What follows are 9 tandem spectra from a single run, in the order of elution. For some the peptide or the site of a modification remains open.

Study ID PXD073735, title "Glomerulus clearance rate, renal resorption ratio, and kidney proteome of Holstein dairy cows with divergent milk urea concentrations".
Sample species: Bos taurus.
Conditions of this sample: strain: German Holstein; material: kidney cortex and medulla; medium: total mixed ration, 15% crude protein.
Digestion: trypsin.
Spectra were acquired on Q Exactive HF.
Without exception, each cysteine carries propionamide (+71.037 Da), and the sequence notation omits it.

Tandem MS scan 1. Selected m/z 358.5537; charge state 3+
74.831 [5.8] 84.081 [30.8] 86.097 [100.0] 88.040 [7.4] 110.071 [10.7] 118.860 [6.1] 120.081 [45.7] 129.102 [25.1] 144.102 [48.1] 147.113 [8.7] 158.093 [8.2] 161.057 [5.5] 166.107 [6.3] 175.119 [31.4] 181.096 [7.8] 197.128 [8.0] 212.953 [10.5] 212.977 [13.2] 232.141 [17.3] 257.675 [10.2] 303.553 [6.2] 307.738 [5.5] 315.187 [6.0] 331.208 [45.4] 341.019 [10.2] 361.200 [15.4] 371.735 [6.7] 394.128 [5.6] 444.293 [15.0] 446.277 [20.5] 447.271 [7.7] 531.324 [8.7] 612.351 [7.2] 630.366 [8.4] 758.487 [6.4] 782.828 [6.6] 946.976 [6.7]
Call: SKEKVGIVGR at M+1 (possible, 55%)
Peak annotations: 84.08: imm(K-NH3), 86.10: imm(L/I), 158.09: y1-NH3, 166.11: y3^2, 175.12: y1, 232.14: y2, 315.19: b6^2, 331.21: y3, 444.29: y4

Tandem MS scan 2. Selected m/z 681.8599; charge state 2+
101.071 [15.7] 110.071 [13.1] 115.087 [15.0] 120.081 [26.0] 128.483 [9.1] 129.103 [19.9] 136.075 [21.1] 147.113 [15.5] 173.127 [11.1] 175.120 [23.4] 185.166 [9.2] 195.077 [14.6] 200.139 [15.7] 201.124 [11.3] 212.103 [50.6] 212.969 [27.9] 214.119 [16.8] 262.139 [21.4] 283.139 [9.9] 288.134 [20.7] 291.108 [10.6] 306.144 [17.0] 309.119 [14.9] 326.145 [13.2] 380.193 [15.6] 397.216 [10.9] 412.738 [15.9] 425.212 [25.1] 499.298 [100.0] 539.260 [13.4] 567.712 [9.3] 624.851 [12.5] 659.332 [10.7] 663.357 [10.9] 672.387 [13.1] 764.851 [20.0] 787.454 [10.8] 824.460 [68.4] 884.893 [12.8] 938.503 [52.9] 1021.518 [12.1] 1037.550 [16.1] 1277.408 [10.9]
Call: NPNVNPIDPNLR (confident, 99%)
PTMs: none
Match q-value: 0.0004
Peak annotations: 175.12: y1, 195.08: b2-NH3, 212.10: b2, 214.12: NV internal, 309.12: b3-NH3, 326.15: b3, 397.22: a4, 412.74: y7^2, 425.21: b4, 499.30: y4, 539.26: b5, 824.46: y7, 938.50: y8

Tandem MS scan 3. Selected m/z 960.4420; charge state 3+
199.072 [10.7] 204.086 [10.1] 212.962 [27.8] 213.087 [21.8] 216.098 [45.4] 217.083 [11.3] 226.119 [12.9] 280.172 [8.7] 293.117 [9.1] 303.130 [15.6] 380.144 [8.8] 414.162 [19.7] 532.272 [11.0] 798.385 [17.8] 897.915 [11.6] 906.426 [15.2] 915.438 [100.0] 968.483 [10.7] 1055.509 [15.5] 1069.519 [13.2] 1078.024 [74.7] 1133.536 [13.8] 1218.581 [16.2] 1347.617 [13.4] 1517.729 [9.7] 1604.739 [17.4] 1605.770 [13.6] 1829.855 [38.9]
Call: SQSEYEPDIPQSGLEYSGIHELEDR at M+1 (confident, 99%)
PTMs: none
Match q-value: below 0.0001
Peak annotations: 199.07: b2-NH3, 213.09: PD internal, 216.10: b2, 217.08: SE internal, 226.12: PQ internal, 303.13: b3, 380.14: SEY internal, 414.16: b4-H2O, 532.27: y4, 798.39: y6, 906.43: y16-H2O^2, 915.44: y16^2, 968.48: y8, 1055.51: y9, 1069.52: y19-NH3^2, 1078.02: y19^2, 1133.54: y20-H2O^2, 1218.58: y10, 1347.62: y11, 1517.73: y13, 1604.74: y14, 1829.86: y16

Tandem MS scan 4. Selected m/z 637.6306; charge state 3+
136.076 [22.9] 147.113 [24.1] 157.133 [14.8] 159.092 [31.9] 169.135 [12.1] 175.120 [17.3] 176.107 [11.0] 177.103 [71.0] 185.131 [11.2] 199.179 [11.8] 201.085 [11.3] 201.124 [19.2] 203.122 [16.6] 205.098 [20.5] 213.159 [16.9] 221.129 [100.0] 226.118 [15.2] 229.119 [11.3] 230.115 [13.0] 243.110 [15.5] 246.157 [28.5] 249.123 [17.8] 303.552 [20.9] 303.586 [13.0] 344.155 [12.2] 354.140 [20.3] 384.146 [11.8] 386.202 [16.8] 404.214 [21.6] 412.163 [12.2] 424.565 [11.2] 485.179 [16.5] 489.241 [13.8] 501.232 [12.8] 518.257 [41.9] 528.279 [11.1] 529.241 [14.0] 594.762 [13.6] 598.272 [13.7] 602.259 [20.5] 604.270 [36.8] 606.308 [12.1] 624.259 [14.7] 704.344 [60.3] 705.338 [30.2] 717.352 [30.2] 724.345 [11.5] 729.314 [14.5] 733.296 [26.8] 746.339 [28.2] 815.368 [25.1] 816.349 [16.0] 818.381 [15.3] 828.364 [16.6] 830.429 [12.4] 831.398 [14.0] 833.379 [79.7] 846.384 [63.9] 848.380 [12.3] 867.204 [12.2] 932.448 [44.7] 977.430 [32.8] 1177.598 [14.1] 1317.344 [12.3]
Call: TFTDHMLMVEWNQEK at M+2 (confident, 99%)
PTMs: none
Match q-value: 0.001
Peak annotations: 147.11: y1, 159.09: imm(W), 201.12: VE-CO internal, 221.13: a2, 229.12: VE internal, 243.11: NQ internal, 249.12: b2, 344.16: y5-NH3^2, 354.14: TDH internal, 386.20: y3-H2O, 404.21: y3, 485.18: TDHM internal, 501.23: y4-NH3, 518.26: y4, 529.24: VEWN internal, 602.26: b5, 704.34: y5, 733.30: b6, 815.37: y6-H2O, 816.35: y6-NH3, 828.36: b7-H2O, 833.38: y6, 846.38: b7, 932.45: y7, 977.43: b8

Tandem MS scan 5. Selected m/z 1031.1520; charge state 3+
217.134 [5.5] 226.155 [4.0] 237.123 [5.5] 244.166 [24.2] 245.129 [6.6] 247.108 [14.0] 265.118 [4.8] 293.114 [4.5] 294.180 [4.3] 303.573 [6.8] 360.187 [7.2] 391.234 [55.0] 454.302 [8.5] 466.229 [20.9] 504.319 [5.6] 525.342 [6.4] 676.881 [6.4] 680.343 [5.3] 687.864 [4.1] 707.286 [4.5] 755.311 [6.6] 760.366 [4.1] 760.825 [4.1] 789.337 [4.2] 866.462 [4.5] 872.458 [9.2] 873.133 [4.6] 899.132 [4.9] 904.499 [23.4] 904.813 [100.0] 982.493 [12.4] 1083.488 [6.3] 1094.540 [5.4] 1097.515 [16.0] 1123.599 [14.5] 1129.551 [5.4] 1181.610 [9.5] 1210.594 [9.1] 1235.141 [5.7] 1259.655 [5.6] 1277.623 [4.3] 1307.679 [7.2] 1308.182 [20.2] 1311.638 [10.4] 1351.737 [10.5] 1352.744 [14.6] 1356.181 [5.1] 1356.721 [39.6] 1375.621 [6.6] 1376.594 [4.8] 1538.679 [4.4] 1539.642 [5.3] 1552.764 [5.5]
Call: TDCHAGVGGTIYEYGALTIDGEEYIPFK at M+1 (probable, 90%)
PTMs: only the fixed ones
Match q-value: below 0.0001
Peak annotations: 294.18: y2, 391.23: y3, 504.32: y4, 755.31: b7, 760.83: b14-H2O^2, 789.34: b15-H2O^2, 982.49: y8, 1083.49: b11, 1097.52: y9, 1210.59: y10, 1311.64: y11, 1375.62: b13, 1538.68: b14, 1552.76: y14

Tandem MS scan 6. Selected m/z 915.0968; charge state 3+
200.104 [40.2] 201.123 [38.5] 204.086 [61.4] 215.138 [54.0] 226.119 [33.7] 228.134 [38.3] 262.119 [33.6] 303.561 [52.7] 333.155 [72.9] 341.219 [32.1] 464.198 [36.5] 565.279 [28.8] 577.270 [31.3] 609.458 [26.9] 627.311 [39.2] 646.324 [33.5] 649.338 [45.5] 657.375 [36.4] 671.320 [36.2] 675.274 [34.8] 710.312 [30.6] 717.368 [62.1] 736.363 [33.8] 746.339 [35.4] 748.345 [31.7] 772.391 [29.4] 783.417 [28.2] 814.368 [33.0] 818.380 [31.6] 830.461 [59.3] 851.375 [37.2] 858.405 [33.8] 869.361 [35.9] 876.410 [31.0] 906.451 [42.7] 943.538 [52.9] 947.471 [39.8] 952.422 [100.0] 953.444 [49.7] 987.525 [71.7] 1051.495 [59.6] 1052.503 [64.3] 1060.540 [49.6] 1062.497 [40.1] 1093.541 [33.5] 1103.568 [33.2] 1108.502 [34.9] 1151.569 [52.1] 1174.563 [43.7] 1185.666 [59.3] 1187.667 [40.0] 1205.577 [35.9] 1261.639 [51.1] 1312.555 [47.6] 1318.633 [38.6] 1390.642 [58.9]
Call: NFAMIGLGCAEDGEIVVTDMDTIEK at M+1 (probable, 90%)
PTMs: only the fixed ones
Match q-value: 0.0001
Peak annotations: 262.12: b2, 333.16: b3, 464.20: b4, 577.27: b5, 736.36: y6, 851.38: y7, 952.42: y8, 1051.50: y9, 1052.50: y9+i, 1205.58: y22^2

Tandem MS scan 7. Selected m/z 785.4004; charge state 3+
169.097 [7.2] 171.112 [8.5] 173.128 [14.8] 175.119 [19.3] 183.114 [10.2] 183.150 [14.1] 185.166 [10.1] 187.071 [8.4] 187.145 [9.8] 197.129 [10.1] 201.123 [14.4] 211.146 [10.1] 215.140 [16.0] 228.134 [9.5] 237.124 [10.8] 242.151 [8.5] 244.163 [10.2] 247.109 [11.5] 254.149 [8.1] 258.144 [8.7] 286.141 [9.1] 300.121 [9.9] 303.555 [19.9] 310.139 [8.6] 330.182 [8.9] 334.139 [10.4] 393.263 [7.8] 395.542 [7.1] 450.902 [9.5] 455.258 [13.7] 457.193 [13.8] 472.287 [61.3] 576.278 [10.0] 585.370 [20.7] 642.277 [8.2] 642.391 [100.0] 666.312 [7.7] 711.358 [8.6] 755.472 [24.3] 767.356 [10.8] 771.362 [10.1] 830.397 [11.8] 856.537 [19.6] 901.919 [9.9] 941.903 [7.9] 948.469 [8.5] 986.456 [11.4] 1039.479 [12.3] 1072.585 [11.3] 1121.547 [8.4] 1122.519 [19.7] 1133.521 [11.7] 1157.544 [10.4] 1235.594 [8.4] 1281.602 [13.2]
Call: YTAPWHMVFFSETLGIPSLR at M+2 (probable, 90%)
PTMs: none
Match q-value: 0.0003
Peak annotations: 169.10: AP internal, 171.11: LG internal, 173.13: SL-CO internal, 175.12: y1, 183.11: SL-H2O internal, 183.15: IP-CO internal, 187.15: TL-CO internal, 197.13: TL-H2O internal, 201.12: SL internal, 211.15: IP internal, 215.14: TL internal, 228.13: y4-NH3^2, 237.12: a2, 247.11: b2-H2O, 455.26: y4-NH3, 472.29: y4, 585.37: y5, 642.39: y6, 755.47: y7, 856.54: y8, 986.46: b8, 1072.59: y10, 1133.52: b9

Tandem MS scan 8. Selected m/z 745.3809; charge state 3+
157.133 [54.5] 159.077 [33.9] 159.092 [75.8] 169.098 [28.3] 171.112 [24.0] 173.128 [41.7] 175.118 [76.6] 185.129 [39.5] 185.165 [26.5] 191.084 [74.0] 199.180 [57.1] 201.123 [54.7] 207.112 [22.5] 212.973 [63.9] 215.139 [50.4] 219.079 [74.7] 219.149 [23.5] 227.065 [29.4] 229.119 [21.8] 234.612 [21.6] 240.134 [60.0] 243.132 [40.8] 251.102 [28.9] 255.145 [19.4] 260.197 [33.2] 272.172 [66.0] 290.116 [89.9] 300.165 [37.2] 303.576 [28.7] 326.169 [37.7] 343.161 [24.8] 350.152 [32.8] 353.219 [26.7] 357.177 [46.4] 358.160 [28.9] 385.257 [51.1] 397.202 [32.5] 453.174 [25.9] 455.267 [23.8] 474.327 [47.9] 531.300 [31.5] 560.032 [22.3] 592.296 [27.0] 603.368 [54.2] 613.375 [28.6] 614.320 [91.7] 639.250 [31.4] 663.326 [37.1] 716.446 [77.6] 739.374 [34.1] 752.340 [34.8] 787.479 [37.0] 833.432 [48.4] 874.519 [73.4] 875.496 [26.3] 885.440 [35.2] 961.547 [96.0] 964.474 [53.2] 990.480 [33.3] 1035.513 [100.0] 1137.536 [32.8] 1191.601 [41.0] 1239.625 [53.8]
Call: SMAYWILEDYSSALETLIK at M+1 (probable, 90%)
PTMs: none
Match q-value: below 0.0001
Peak annotations: 159.09: imm(W), 191.08: a2, 219.08: b2, 260.20: y2, 290.12: b3, 358.16: LED internal, 453.17: b4, 474.33: y4, 603.37: y5, 639.25: b5, 716.45: y6, 739.37: p-NH3^3, 752.34: b6, 787.48: y7, 874.52: y8, 961.55: y9, 1239.63: y11

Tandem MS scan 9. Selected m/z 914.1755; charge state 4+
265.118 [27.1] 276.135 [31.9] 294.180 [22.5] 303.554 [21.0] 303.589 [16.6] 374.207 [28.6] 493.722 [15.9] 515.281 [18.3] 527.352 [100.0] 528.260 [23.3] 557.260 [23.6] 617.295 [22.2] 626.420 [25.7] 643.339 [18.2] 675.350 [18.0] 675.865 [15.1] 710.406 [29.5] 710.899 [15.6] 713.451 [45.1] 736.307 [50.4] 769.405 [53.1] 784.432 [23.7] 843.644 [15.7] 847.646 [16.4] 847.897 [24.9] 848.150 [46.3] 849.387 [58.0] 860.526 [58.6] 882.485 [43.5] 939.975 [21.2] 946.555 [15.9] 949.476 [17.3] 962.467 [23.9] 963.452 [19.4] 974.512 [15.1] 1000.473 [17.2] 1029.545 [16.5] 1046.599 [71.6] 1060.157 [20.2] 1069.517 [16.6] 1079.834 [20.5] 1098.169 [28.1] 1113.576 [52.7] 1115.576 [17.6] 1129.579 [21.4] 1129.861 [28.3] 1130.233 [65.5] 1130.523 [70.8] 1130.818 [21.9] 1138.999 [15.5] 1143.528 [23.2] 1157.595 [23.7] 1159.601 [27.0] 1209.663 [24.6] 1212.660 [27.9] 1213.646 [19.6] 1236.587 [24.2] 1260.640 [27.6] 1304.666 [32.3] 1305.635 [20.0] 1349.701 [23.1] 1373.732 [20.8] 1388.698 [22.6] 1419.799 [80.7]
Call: TYPLYQDYHSVWDSTEWMHVLEDITTFFK at M+2 (possible, 60%)
Peak annotations: 265.12: b2, 294.18: y2, 643.34: y5, 675.35: y11^2, 847.65: y27^4, 847.90: y27^4+i, 848.15: y27^4+2i, 939.98: y15-H2O^2, 1113.58: y9, 1129.86: y27^3, 1212.66: y10, 1349.70: y11